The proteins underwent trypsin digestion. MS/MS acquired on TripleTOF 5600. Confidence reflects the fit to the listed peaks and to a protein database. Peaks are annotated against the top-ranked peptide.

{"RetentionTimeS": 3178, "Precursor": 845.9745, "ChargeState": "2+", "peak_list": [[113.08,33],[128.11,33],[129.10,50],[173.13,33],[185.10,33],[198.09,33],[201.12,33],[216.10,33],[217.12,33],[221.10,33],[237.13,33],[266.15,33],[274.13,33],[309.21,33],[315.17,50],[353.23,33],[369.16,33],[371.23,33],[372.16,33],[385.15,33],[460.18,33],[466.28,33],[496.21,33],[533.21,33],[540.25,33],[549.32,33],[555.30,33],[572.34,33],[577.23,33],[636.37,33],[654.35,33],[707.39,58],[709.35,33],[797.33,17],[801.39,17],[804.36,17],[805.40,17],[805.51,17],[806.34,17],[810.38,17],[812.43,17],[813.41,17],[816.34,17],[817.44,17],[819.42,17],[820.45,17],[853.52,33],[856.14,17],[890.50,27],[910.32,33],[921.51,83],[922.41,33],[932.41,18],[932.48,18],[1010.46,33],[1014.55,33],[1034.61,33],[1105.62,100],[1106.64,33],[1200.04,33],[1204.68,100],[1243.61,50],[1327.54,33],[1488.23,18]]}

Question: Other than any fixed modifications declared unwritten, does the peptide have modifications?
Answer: The answer is no.

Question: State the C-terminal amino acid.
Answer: R = arginine.

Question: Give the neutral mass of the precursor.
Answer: Neutral mass: 1689.934 Da; formula: (m/z − 1.00728) × 2.

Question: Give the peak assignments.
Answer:
549.32	y5
707.39	y7
820.45	y8
921.51	y9
1034.61	y10
1105.62	y11
1204.68	y12
201.12	b2
173.13	a2

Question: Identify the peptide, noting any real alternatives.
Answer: TVNTAVALTLASFGVAR
Match confidence: 99%

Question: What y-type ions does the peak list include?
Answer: y5, y7, y8, y9, y10, y11 and y12.

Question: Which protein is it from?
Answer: Arginase-1 (ARG1, Q95KM0), residues 292 to 308.